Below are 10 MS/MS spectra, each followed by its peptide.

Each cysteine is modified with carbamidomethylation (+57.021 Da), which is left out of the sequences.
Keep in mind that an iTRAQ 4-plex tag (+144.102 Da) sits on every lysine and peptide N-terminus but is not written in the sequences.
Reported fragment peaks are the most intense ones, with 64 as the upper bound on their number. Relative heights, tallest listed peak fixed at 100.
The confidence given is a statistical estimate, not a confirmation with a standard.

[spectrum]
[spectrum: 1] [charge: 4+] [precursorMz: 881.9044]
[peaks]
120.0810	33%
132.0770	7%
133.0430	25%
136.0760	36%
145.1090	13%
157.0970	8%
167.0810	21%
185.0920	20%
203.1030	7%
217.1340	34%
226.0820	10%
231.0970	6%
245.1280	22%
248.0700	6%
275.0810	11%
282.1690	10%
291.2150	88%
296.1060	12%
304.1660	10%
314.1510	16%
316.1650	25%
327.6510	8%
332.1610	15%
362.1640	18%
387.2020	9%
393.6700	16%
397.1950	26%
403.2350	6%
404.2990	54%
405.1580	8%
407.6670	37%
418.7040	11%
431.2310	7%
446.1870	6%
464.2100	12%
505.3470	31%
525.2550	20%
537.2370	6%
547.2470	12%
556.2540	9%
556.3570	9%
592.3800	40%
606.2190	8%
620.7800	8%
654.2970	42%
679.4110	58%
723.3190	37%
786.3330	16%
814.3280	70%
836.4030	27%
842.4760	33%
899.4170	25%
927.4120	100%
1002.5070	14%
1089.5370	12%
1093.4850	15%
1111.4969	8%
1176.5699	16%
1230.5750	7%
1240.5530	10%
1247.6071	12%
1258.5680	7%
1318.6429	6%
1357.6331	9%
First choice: HDQECLPSFVTTENCPFAASSCYSSTLK, 99%
Monoisotopic mass: 3523.5938 Da
Intensity explained: 87%
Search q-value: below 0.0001
Measured neutral mass: 3523.588 Da
Assignments:
120.0810 imm(F)
133.0430 imm(C(cam))
136.0760 imm(Y)
145.1090 cleaved tag
157.0970 internal PS-CO
167.0810 internal PS-H2O
185.0920 internal PS
203.1030 internal TT
217.1340 internal PF-CO
231.0970 internal TE
245.1280 internal PF
248.0700 internal SC
275.0810 internal NC
282.1690 b1
291.2150 y1
314.1510 internal PSF-H2O
316.1650 internal PFA
327.6510 b4^2+
332.1610 internal PSF
387.2020 internal PFAA
397.1950 b2
404.2990 y2
405.1580 internal CPF
407.6670 b5^2+
431.2310 internal PSFV
446.1870 internal TTEN
464.2100 b6^2+
505.3470 y3
525.2550 b3
547.2470 b8-H2O^2+
556.2540 b8^2+
592.3800 y4
620.7800 b9-H2O^2+
654.2970 b4
679.4110 y5
786.3330 a5
814.3280 b5
842.4760 y6
899.4170 a6
927.4120 b6
1002.5070 y7
1089.5370 y8
1093.4850 b8-H2O
1111.4969 b8
1176.5699 y9
1230.5750 y10-NH3
1240.5530 b9-H2O
1247.6071 y10
1258.5680 b9
1318.6429 y11
1357.6331 b10

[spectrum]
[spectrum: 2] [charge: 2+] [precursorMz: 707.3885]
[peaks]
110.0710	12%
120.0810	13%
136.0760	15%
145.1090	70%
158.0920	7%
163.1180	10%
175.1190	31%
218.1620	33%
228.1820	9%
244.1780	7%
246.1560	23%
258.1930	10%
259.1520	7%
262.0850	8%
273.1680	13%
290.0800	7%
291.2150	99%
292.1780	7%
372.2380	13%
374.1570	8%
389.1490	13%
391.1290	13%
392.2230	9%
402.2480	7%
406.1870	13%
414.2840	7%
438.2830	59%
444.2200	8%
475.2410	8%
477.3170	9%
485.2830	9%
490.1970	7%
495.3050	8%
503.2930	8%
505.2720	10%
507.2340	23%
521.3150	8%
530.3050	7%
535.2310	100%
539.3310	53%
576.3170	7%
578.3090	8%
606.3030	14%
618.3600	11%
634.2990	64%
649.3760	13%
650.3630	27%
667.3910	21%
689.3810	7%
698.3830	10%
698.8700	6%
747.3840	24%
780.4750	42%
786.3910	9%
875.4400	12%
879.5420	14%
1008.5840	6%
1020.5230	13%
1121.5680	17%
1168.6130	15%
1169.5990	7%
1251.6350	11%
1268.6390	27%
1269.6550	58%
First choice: TCEVLQTFK, 99%
Monoisotopic mass: 1412.7577 Da
Intensity explained: 65%
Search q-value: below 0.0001
Measured neutral mass: 1412.762 Da
Assignments:
120.0810 imm(F)
145.1090 cleaved tag
218.1620 a1
246.1560 b1
262.0850 internal CE-CO
290.0800 internal CE
291.2150 y1
389.1490 internal CEV
406.1870 b2
438.2830 y2
507.2340 a3
521.3150 y3-H2O
535.2310 b3
539.3310 y3
606.3030 a4
634.2990 b4
649.3760 y4-H2O
650.3630 y4-NH3
667.3910 y4
698.3830 precursor-H2O^2+
698.8700 precursor-NH3^2+
747.3840 b5
780.4750 y5
875.4400 b6
879.5420 y6
1008.5840 y7
1168.6130 y8

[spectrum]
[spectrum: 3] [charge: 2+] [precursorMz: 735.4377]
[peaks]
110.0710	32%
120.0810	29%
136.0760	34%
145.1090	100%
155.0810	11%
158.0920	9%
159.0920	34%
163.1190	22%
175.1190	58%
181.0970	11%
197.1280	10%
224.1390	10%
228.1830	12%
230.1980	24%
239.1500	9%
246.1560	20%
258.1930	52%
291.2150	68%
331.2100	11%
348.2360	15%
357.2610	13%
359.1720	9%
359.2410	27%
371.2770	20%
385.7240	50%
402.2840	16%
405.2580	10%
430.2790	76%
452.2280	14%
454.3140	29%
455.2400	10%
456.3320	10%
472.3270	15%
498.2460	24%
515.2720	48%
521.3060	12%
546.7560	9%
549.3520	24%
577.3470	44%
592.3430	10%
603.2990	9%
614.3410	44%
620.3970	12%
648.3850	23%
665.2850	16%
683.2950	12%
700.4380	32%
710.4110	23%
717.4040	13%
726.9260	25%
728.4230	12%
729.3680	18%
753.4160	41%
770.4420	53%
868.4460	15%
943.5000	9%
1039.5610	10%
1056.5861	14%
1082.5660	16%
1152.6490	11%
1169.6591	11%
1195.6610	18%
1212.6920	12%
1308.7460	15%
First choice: ILTIDVRPGWR, 99%
Monoisotopic mass: 1468.8636 Da
Intensity explained: 46%
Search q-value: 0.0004
Measured neutral mass: 1468.861 Da
Assignments:
145.1090 cleaved tag
158.0920 y1-NH3
159.0920 imm(W)
175.1190 y1
230.1980 a1
258.1930 b1
371.2770 b2
385.7240 y6^2+
454.3140 b3-H2O
472.3270 b3
498.2460 y4-NH3
515.2720 y4
648.3850 b10^2+
700.4380 b5
726.9260 precursor-NH3^2+
753.4160 y6-NH3
770.4420 y6
868.4460 y7-NH3
1082.5660 y9-NH3
1195.6610 y10-NH3
1212.6920 y10

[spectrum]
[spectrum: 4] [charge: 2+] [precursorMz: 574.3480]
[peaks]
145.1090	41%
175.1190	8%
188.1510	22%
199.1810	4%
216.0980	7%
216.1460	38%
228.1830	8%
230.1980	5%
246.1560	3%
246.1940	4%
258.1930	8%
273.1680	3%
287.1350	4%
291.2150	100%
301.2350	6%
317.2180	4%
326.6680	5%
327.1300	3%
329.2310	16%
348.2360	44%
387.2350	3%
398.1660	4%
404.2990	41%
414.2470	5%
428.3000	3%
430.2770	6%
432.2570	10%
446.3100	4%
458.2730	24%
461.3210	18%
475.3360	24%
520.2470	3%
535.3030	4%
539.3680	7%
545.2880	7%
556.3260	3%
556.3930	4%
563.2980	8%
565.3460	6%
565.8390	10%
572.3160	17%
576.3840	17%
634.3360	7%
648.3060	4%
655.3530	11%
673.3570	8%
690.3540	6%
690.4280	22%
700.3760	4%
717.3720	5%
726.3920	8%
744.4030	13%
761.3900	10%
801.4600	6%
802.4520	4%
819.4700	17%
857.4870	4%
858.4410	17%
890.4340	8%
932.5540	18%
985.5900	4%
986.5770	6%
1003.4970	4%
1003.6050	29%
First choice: ALENTAIK, 99%
Monoisotopic mass: 1146.6852 Da
Intensity explained: 61%
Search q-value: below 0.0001
Measured neutral mass: 1146.681 Da
Assignments:
145.1090 cleaved tag
188.1510 a1
216.0980 internal NT
216.1460 b1
287.1350 internal NTA
291.2150 y1
301.2350 a2
329.2310 b2
404.2990 y2
430.2770 a3
458.2730 b3
475.3360 y3
565.3460 precursor-H2O^2+
565.8390 precursor-NH3^2+
572.3160 b4
576.3840 y4
655.3530 b5-H2O
690.4280 y5
726.3920 b6-H2O
744.4030 b6
801.4600 y6-H2O
819.4700 y6
857.4870 b7
932.5540 y7

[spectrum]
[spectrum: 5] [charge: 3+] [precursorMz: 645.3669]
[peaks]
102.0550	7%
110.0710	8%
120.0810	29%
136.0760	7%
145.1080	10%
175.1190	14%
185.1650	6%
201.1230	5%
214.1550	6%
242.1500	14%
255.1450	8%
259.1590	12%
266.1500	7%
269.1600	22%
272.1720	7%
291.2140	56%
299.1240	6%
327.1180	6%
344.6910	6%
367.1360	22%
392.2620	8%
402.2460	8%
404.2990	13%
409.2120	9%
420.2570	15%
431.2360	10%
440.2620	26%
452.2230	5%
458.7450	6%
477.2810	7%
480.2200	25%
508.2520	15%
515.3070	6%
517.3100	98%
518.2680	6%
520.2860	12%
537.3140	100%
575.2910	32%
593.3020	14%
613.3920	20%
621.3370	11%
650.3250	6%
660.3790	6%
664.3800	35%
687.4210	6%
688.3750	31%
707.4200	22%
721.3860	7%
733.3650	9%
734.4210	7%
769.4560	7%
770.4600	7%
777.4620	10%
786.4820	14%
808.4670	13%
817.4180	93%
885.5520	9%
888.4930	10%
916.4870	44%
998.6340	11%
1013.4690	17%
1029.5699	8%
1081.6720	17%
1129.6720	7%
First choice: SQASGIEVIQLFPEK, 99%
Monoisotopic mass: 1933.0764 Da
Intensity explained: 49%
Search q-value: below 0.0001
Measured neutral mass: 1933.079 Da
Assignments:
102.0550 imm(E)
120.0810 imm(F)
145.1080 cleaved tag
214.1550 internal IQ-CO
242.1500 internal IQ
259.1590 y3^2+
291.2140 y1
402.2460 y2-H2O
420.2570 y2
431.2360 b3
517.3100 y3
518.2680 b4
575.2910 b5
660.3790 a6
664.3800 y4
688.3750 b6
777.4620 y5
817.4180 b7
888.4930 y6-NH3
916.4870 b8
1029.5699 b9

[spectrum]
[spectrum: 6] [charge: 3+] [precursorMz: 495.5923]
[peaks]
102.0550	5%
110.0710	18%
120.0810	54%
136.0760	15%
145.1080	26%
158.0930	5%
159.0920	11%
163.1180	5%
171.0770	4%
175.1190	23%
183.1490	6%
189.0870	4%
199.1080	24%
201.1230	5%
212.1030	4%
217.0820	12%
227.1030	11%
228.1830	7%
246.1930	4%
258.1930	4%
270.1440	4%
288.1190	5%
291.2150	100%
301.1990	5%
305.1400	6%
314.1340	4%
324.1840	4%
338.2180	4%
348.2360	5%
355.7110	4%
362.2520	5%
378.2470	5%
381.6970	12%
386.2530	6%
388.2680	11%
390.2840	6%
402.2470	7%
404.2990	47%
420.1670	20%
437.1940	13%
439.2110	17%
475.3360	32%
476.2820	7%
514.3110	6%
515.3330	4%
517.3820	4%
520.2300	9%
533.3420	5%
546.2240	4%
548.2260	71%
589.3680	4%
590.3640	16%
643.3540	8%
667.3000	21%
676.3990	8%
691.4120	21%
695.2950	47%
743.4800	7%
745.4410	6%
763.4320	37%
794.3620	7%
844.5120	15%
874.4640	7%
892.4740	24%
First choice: CDQFVTDALK, 99%
Monoisotopic mass: 1483.7585 Da
Intensity explained: 55%
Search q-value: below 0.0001
Measured neutral mass: 1483.755 Da
Assignments:
120.0810 imm(F)
145.1080 cleaved tag
189.0870 internal TD-CO
201.1230 internal VT
217.0820 internal TD
288.1190 internal TDA
291.2150 y1
305.1400 b1
404.2990 y2
420.1670 b2
475.3360 y3
520.2300 a3
548.2260 b3
590.3640 y4
667.3000 a4
691.4120 y5
695.2950 b4
794.3620 b5

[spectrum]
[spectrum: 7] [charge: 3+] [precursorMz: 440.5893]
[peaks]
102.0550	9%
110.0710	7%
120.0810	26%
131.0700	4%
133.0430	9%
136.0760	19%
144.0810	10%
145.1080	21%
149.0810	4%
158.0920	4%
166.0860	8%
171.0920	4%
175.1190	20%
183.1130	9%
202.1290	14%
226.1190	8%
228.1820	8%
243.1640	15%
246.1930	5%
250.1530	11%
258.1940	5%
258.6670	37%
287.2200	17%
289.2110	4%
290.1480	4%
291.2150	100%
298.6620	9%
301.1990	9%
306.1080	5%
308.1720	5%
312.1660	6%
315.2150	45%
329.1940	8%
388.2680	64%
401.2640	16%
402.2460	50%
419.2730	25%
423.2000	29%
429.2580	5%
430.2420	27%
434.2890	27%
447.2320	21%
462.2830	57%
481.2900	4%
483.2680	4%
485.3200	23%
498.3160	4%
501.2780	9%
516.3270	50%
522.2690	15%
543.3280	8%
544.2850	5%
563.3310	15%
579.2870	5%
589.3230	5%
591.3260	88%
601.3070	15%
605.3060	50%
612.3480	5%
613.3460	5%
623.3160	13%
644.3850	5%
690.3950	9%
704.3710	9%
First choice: GLFEVNPQK, 99%
Monoisotopic mass: 1318.7489 Da
Intensity explained: 56%
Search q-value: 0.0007
Measured neutral mass: 1318.746 Da
Assignments:
102.0550 imm(E)
120.0810 imm(F)
145.1080 cleaved tag
202.1290 b1
226.1190 internal PQ
250.1530 y3-NH3^2+
258.6670 y3^2+
287.2200 a2
291.2150 y1
315.2150 b2
401.2640 y2-H2O
402.2460 y2-NH3
419.2730 y2
434.2890 a3
462.2830 b3
498.3160 y3-H2O
516.3270 y3
563.3310 a4
591.3260 b4
613.3460 y4-NH3
690.3950 b5

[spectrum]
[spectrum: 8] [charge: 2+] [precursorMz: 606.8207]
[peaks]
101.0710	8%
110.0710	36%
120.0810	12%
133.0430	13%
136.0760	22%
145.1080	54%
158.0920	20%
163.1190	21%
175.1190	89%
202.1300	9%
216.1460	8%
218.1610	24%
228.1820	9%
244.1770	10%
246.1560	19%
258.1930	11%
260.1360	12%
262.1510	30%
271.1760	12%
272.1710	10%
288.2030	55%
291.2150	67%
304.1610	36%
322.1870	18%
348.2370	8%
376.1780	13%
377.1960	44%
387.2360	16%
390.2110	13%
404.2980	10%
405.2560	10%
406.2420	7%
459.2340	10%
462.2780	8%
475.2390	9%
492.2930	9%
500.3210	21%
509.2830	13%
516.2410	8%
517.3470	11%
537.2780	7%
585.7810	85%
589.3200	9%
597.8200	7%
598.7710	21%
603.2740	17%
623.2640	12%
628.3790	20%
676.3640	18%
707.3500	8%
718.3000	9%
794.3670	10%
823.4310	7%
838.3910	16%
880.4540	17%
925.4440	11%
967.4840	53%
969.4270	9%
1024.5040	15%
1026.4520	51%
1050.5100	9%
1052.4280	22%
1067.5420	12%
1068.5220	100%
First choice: TSGFSTAEIR, 99%
Monoisotopic mass: 1211.6268 Da
Intensity explained: 33%
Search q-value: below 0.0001
Measured neutral mass: 1211.627 Da
Assignments:
120.0810 imm(F)
145.1080 cleaved tag
158.0920 y1-NH3
175.1190 y1
218.1610 a1
246.1560 b1
271.1760 y2-NH3
288.2030 y2
390.2110 b3
475.2390 y9-H2O^2+
509.2830 a4
537.2780 b4
597.8200 precursor-H2O^2+
676.3640 y6
707.3500 b6-H2O
823.4310 y7
880.4540 y8
925.4440 b8
967.4840 y9

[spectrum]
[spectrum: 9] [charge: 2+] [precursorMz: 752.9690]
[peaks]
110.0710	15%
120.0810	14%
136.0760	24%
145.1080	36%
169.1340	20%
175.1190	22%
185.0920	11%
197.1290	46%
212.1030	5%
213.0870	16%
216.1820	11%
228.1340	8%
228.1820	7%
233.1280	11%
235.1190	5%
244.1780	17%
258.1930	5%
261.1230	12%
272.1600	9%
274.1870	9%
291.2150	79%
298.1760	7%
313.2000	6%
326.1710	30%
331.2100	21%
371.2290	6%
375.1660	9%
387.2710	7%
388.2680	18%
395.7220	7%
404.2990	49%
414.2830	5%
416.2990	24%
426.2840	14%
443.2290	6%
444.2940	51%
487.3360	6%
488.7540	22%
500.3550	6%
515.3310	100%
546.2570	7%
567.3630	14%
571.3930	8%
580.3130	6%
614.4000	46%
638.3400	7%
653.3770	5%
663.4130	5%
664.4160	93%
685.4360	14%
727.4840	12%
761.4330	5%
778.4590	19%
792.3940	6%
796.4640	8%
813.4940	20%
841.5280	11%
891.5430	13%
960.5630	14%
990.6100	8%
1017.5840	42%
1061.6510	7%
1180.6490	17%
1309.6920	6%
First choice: VSLAVLNPYIK, 99%
Monoisotopic mass: 1503.9268 Da
Intensity explained: 63%
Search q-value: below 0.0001
Measured neutral mass: 1503.923 Da
Assignments:
136.0760 imm(Y)
145.1080 cleaved tag
212.1030 internal NP
216.1820 a1
228.1340 internal LN
233.1280 internal PY-CO
244.1780 b1
261.1230 internal PY
272.1600 internal SLA
274.1870 y1-NH3
291.2150 y1
313.2000 b2-H2O
331.2100 b2
371.2290 internal SLAV
375.1660 internal NPY
387.2710 y2-NH3
404.2990 y2
416.2990 a3
426.2840 b3-H2O
444.2940 b3
487.3360 a4
515.3310 b4
567.3630 y3
614.4000 b5
664.4160 y4
727.4840 b6
761.4330 y5-NH3
778.4590 y5
841.5280 b7
891.5430 y6
990.6100 y7
1061.6510 y8

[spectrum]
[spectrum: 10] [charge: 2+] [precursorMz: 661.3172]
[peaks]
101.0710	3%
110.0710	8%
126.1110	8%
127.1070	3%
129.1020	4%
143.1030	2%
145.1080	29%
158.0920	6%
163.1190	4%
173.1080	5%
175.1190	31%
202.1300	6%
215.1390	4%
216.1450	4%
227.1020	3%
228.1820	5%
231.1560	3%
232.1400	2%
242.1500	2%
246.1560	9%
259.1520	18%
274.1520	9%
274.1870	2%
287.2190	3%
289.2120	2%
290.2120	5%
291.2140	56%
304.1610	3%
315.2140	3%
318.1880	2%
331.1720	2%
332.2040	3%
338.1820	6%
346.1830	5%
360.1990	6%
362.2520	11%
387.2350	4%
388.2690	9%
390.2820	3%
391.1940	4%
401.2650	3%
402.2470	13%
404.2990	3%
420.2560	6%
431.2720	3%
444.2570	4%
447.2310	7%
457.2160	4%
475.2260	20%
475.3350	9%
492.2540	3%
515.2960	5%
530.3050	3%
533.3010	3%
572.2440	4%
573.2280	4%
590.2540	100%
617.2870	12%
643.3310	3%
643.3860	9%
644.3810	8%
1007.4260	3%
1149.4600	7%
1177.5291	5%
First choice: GISQEQCEAR, 90%
Monoisotopic mass: 1320.6214 Da
Intensity explained: 20%
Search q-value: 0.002
Measured neutral mass: 1320.620 Da
Assignments:
101.0710 imm(Q)
145.1080 cleaved tag
158.0920 y1-NH3
175.1190 y1
202.1300 b1
246.1560 y2
287.2190 a2
315.2140 b2
402.2470 b3
530.3050 b4
1007.4260 y8

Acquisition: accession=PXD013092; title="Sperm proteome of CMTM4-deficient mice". Species: Mus musculus. The sample: material: sperm; itraq mix: Cmtm4 knockout and wild type. Proteolysis was carried out with trypsin. Acquisition instrument: Q Exactive.